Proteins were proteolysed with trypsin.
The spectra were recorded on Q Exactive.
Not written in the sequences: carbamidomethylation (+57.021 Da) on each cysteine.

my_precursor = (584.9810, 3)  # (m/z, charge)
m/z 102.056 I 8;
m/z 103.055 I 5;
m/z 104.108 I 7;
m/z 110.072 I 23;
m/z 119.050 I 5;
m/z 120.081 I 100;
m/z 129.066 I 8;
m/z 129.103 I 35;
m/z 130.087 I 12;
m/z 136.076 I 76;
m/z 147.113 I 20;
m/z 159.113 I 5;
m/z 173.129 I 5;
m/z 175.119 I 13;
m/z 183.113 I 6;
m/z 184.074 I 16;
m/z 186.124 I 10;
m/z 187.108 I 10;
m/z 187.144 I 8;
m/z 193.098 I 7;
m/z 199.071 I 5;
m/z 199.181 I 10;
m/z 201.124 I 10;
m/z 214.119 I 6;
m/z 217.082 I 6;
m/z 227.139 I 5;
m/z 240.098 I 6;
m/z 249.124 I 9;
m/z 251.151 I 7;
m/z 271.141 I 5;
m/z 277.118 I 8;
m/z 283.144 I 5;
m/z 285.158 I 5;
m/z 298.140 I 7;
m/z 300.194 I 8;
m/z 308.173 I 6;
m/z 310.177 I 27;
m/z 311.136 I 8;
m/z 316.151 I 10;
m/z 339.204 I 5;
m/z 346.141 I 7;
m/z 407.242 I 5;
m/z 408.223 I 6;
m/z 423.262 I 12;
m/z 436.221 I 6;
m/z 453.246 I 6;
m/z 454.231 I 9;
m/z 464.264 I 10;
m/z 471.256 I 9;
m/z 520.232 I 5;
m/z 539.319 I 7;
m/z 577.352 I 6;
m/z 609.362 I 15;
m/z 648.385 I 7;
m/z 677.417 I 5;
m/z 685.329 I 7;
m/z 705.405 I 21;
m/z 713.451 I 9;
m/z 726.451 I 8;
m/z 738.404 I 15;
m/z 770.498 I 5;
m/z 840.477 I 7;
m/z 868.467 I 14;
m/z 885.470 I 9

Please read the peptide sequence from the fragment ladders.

The precursor m/z of 584.9810 at charge 3+ translates to a neutral mass of 1751.921 Da.

Here is the y series, read from the C-terminus and starting from water plus a proton (19.018):
y1 147.113: +128.095 = K
y2 310.177: +163.064 = Y
y3 423.262: +113.085 = L/I
y5 609.362: +186.100 = a mass that would fit S + V
y6 738.404: +129.042 = E
y7 885.470: +147.066 = F
MH+ - last y ion: 867.46 = an unread stretch

From a start of one proton (1.007), the b ions read from the N-terminal end:
b ion 407.242: +406.235 = an unread stretch
b ion 464.264: +57.022 = G
b ion 577.352: +113.088 = L/I
b ion 648.385: +71.033 = A
b ion 705.405: +57.020 = G
b ion 868.467: +163.062 = Y

That gives <gap 406.235>GLAGYFE<gap 186.100>LYK; these steps do not settle the rest. Mass does not tell L from I, so L stands for either.

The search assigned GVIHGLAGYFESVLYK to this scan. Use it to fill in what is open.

GVIH weighs 406.233, for the gap of 406.235.
SV weighs 186.100, for the gap of 186.100.
The peptide's calculated mass is 1751.925 Da.

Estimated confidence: almost certain, 99%
Assigned peaks: 147.11 y1+, 310.18 y2+, 423.26 y3+, 609.36 y5+, 738.40 y6+, 885.47 y7+, 407.24 b4+, 464.26 b5+, 577.35 b6+, 648.39 b7+, 705.41 b8+, 868.47 b9+, 130.09 y1-NH3+, 129.10 a2+, 840.48 a9+, 129.07 internal-AG, 159.11 internal-SV-CO, 187.11 internal-SV, 199.07 internal-ES-H2O, 217.08 internal-ES, 249.12 internal-FE-CO, 251.15 internal-IH, 277.12 internal-FE, 298.14 internal-ESV-H2O, 300.19 internal-SVL, 308.17 internal-IHG, 316.15 internal-ESV, 102.06 E immonium, 110.07 H immonium, 120.08 F immonium, 136.08 Y immonium